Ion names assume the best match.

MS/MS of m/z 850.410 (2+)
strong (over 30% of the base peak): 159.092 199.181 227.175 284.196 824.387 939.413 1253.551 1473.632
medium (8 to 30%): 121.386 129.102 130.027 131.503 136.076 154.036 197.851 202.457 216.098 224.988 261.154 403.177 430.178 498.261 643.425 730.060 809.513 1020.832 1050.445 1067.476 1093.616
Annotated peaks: {"261.154": "y2", "824.387": "y8", "939.413": "y9", "1067.476": "y10", "1253.551": "y11", "1473.632": "y13", "227.175": "b2", "284.196": "b3", "129.102": "y1-H2O", "1050.445": "y10-NH3", "199.181": "a2", "216.098": "GTG internal", "136.076": "immonium Y", "159.092": "immonium W"}
Peptide call: IIGYWQDGTGGQYNK, probability 99%
Modified residues: none | Monoisotopic mass: 1698.8002 Da | Share of listed intensity explained: 67% | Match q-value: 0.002 | Order taken from the database: G8-Y13, N14-K15

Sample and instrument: Enzymatic digestion was performed using trypsin. Peptides were fragmented with HCD and the spectra were recorded on Q Exactive HF.